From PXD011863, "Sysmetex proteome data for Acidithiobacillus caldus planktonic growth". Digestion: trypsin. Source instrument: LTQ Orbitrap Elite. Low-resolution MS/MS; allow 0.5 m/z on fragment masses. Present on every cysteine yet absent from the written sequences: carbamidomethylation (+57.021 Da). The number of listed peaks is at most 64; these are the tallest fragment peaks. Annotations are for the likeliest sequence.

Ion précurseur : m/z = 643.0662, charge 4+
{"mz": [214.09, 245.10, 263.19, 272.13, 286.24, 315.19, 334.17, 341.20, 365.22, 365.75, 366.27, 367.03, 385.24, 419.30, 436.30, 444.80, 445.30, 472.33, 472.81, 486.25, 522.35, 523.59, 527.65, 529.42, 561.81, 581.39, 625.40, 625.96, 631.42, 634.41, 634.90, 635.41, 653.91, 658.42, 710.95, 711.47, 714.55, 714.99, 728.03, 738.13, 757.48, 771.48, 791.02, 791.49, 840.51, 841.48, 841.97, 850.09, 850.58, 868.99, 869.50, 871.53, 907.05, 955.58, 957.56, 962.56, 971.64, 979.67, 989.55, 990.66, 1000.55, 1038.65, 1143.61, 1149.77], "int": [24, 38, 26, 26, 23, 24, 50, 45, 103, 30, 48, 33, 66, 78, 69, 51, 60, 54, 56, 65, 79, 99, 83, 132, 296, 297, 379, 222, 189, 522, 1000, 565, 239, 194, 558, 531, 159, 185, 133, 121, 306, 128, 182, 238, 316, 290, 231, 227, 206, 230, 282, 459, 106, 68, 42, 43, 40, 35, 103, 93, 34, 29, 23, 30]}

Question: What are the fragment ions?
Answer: 472.81 y8^2, 527.65 y14^3, 529.42 y4-18, 625.40 y11^2, 653.91 y12^2, 658.42 b5, 710.95 y13^2, 738.13 y19^3, 757.48 b6, 791.02 y14^2, 869.50 y7-18, 907.05 y16^2, 962.56 b17^2, 989.55 b8

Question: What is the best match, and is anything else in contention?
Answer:
1. FPLHYVMTCNGPAHGIQVERDK (confident, 99%)